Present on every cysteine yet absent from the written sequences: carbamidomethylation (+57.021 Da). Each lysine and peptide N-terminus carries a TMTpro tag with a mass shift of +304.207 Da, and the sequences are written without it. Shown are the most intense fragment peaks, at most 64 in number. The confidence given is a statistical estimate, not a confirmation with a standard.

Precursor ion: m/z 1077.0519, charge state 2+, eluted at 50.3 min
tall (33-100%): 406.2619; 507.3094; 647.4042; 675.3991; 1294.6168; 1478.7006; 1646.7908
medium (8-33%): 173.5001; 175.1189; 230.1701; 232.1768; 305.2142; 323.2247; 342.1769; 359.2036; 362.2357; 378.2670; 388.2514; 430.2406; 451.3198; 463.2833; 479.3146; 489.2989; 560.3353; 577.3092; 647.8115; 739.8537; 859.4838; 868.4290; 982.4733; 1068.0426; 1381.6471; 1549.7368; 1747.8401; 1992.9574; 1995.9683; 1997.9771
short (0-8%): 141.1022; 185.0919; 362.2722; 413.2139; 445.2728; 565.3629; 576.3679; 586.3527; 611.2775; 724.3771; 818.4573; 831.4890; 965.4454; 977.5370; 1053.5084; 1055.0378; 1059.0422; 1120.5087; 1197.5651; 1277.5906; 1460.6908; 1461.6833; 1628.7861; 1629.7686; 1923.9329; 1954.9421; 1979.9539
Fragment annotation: y1 +R (175.1189), y3 +PS (359.2036), y4 +A (430.2406), y5 +F (577.3092), y6 +F (724.3771), y8 +GS (868.4290), y9 +N (982.4733), y10 +A (1053.5084), y12 +GS (1197.5651), y13 +P (1294.6168), y13²⁺ (647.8115), y14 +S (1381.6471), y15 +P (1478.7006), y15²⁺ (739.8537), y16 +A (1549.7368), y17 +P (1646.7908), y18 +T (1747.8401), b1 +T (406.2619), b2 +T (507.3094), b4 +PA (675.3991), b6 +PS (859.4838), y3-NH3 (342.1769), y4-NH3 (413.2139), y9-NH3 (965.4454), y13-NH3 (1277.5906), y15-H2O (1460.6908), y15-NH3 (1461.6833), y17-H2O (1628.7861), y17-NH3 (1629.7686), b2-H2O (489.2989), b3-H2O (586.3527), a1 (378.2670), a2 (479.3146), a3 (576.3679), a4 (647.4042), a6 (831.4890), p-H2O²⁺ (1068.0426), internal PS (185.0919), whole tag (305.2142)
Proposed sequence: TTPAPSPGSANGSFFAPSR - 0.99
Formula: C89[13C]7H146N24[15N]2O30
Calculated monoisotopic mass: 2152.0874 Da
Precursor mass error: +0.9 ppm
Share of listed intensity explained: 77%
Bond coverage: 15 of 18
Protein match: Mid1-interacting protein 1 (Mid1ip1, Q6P7D5)

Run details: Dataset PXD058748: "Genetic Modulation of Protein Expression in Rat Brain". Species: Rattus norvegicus. Recorded for this sample: material: whole brain. Proteins were digested with trypsin. Fragment spectra were generated by HCD and measured on Orbitrap Fusion.